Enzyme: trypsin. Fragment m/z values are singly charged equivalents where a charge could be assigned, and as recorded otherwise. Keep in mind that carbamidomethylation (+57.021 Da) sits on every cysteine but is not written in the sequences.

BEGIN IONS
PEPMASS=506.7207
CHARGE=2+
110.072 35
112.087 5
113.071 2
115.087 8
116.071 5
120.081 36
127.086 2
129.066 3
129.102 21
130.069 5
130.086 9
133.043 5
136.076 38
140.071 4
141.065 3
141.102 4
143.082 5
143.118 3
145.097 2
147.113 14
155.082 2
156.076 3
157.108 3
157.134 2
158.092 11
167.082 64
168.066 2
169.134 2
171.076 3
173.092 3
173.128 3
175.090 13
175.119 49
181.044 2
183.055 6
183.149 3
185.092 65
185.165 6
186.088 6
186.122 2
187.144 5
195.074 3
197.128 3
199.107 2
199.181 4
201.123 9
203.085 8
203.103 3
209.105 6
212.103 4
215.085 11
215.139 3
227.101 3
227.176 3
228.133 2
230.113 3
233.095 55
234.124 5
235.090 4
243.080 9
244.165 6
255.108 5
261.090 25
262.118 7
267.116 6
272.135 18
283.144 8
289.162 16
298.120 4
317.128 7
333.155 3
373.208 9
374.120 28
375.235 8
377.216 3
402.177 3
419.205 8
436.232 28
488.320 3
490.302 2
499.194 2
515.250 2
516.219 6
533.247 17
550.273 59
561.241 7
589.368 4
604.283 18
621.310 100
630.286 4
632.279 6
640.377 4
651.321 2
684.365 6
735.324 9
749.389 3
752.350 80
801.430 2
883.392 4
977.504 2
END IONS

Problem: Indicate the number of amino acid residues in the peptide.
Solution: The peptide is 8 residues long.

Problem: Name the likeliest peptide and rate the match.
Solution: EMMANFNR (prob. 0.99)

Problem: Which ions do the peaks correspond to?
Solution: 175.119 = y1; 289.162 = y2; 436.232 = y3; 550.273 = y4; 621.310 = y5; 752.350 = y6; 883.392 = y7; 261.090 = b2; 157.108 = y1-18; 158.092 = y1-17; 272.135 = y2-17; 419.205 = y3-17; 533.247 = y4-17; 604.283 = y5-17; 735.324 = y6-17; 243.080 = b2-18; 374.120 = b3-18; 233.095 = a2; 175.090 = internal-MA-28; 186.088 = internal-AN; 203.085 = internal-MA; 234.124 = internal-NF-28; 262.118 = internal-NF; 317.128 = internal-MAN; 333.155 = internal-ANF; 112.087 = immonium R-17; 120.081 = immonium F

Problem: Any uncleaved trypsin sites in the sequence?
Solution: The peptide contains none.

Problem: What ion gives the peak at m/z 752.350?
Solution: The peak at m/z 752.350 is y6: the last 6 residues (MANFNR), charge 1+.

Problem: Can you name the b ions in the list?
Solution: b2.